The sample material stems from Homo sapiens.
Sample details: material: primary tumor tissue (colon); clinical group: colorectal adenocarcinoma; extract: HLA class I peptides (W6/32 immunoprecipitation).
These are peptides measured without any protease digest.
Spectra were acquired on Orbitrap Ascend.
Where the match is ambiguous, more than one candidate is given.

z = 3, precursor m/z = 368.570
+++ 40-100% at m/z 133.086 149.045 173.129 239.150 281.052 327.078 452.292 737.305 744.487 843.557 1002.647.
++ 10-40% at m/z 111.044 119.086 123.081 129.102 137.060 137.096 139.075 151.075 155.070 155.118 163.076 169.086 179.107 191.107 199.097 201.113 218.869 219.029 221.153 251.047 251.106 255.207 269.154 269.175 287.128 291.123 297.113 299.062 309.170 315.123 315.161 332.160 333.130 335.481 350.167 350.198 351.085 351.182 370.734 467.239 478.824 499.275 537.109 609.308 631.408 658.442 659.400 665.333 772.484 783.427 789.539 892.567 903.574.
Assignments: 173.129 a2, 1002.647 y8, 452.292 y7^2, 315.161 b3, 789.539 y6, 903.574 y7
Candidates, best first:
- TVNFRKLLL (0.85)
Elemental formula: C52H90N14O12; Bonds covered: 3 of 8; Measured neutral mass: 1102.688 Da